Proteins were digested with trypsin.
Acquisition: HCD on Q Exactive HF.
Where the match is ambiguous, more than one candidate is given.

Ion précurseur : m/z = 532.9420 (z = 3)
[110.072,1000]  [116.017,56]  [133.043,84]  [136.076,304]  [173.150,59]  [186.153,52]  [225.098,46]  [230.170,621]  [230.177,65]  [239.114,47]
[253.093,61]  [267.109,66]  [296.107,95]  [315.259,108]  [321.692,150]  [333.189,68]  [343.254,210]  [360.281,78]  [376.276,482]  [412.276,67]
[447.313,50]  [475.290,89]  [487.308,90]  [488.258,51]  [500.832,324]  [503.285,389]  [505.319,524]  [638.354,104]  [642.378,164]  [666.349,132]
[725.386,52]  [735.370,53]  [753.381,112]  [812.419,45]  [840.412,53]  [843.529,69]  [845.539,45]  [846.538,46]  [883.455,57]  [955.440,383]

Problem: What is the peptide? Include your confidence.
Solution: [TMT6plex]-LC[Carbamidomethyl]YSSDHEK[TMT6plex] (99%)

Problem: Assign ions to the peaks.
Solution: 376.276 -> y1 +K[TMT6plex], 505.319 -> y2 +E, 642.378 -> y3 +H, 321.692 -> y3++, 343.254 -> b1 +[TMT6plex]-L, 503.285 -> b2 +C[Carbamidomethyl], 666.349 -> b3 +Y, 753.381 -> b4 +S, 840.412 -> b5 +S, 955.440 -> b6 +D, 487.308 -> y2-H2O, 735.370 -> b4-H2O, 315.259 -> a1, 475.290 -> a2, 638.354 -> a3, 725.386 -> a4, 812.419 -> a5, 225.098 -> DH-CO internal, 239.114 -> HE-CO internal, 253.093 -> DH internal, 267.109 -> HE internal, 110.072 -> imm. H, 133.043 -> imm. C(cam), 136.076 -> imm. Y, 230.170 -> cleaved tag

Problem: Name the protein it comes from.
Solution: Glutathione S-transferase Mu 3 (GSTM3, P21266), residues 118 to 126.

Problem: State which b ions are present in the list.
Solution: b1, b2, b3, b4, b5 and b6.

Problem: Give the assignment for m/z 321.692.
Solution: m/z 321.692 is due to y3++, that is, the last 3 residues (HEK), charge 2+.

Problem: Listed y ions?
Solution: y1, y2 and y3.